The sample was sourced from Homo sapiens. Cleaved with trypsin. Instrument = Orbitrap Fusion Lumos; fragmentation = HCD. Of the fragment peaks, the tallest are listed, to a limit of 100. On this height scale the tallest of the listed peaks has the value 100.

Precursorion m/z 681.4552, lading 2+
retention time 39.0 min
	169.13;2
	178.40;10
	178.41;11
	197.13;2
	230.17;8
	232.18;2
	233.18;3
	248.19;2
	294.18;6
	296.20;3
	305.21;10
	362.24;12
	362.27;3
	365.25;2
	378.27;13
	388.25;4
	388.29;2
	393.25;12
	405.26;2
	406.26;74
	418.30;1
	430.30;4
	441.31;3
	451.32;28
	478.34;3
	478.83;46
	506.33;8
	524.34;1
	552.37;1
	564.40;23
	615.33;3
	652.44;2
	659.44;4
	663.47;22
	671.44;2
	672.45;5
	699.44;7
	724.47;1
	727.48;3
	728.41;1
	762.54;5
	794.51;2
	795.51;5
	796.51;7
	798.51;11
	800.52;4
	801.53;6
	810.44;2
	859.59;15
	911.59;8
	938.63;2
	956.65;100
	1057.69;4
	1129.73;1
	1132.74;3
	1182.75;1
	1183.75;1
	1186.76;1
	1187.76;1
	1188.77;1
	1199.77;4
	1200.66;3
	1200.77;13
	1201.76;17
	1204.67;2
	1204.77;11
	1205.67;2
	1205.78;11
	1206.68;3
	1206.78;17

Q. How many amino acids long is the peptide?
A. 7 residues in total.

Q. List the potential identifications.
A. [TMTpro]-TPPVVIK[TMTpro]
ID confidence: 0.99

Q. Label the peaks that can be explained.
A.
| m/z | ion |
|---|---|
| 169.13 | PV-CO internal |
| 197.13 | PV internal |
| 294.18 | PPV internal |
| 296.20 | PVV internal |
| 305.21 | tag ion |
| 378.27 | a1 |
| 393.25 | PPVV internal |
| 406.26 | b1 |
| 430.30 | y5++ |
| 451.32 | y1 |
| 478.83 | y6++ |
| 506.33 | PPVVI internal |
| 564.40 | y2 |
| 663.47 | y3 |
| 671.44 | a4 |
| 672.45 | precursor-H2O++ |
| 699.44 | b4 |
| 762.54 | y4 |
| 798.51 | b5 |
| 859.59 | y5 |
| 911.59 | b6 |
| 956.65 | y6 |

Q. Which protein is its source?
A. Synapse-associated protein 1 (SYAP1, Q96A49), residues 248 to 254.